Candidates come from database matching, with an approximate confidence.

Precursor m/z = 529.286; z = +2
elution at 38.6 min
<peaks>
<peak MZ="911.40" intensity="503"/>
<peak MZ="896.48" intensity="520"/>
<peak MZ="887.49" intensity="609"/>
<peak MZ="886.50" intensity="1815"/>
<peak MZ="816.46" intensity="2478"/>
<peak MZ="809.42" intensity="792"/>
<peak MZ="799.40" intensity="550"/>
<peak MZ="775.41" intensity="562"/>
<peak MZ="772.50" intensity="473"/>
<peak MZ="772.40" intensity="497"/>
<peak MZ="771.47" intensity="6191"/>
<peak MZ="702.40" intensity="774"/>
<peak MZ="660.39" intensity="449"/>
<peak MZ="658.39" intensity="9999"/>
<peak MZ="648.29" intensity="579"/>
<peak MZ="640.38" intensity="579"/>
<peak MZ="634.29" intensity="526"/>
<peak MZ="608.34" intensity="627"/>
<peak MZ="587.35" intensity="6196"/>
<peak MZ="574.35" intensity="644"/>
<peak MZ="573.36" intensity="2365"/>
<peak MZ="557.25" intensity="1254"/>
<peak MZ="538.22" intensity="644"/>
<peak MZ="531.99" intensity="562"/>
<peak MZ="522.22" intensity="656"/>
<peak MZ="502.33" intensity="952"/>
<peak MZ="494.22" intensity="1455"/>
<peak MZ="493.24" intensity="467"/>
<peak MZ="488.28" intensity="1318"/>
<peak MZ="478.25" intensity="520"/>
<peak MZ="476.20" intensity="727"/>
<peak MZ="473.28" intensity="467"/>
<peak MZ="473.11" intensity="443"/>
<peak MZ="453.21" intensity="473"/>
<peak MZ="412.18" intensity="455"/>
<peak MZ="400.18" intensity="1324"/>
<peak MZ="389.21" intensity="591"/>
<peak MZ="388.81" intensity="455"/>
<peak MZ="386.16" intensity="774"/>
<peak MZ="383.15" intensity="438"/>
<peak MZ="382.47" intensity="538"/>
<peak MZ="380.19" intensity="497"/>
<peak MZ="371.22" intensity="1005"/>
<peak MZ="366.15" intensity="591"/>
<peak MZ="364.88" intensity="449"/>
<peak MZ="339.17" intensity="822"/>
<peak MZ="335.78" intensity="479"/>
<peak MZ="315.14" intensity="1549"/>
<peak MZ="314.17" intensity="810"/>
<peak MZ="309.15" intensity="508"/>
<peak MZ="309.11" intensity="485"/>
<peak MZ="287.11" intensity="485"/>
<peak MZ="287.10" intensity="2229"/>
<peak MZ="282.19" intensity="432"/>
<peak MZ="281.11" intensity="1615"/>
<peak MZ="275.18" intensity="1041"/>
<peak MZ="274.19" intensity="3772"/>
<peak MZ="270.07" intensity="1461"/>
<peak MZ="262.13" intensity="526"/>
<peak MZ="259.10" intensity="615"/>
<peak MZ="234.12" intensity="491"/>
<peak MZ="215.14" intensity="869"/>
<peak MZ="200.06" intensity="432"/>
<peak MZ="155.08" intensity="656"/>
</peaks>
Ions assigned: {"y2": 274.19, "y4": 488.28, "y5": 587.35, "y6": 658.39, "y7": 771.47, "y8": 886.50, "b2": 287.10, "b3": 400.18, "y6-H2O": 640.38, "b2-NH3": 270.07, "b3-NH3": 383.15, "b4-H2O": 453.21, "a2": 259.10, "internal VVD": 314.17}
First choice: (+57.02)-NDLAVVDVR
Estimated probability: 85%
Alternatives: another sequence or form 15%
Share of listed intensity explained: 50%; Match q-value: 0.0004; Organism: Homo sapiens; Neutral mass: 1056.557 Da; Stretches of unproven order: V6-D7, V8-R9

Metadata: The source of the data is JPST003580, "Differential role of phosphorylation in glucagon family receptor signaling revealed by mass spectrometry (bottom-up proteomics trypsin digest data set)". Sample origin: Homo sapiens. The study asks which C-terminal tail residues of glucagon-family class B1 GPCRs (GCGR, GIPR, GLP-1R) become phosphorylated after agonist stimulation. In this bottom-up dataset, HEK293-derived cells transiently expressing FLAG-tagged GCGR or GIPR were stimulated for 10 min with 1 µM native peptide agonist or DMSO vehicle. In a further GCGR experiment, cells were treated with a biotinylated agonist or antagonist and the receptor was enriched on streptavidin. Receptors were immunoprecipitated or enriched and digested with trypsin for phosphopeptide quantification. Protease for the digest: trypsin.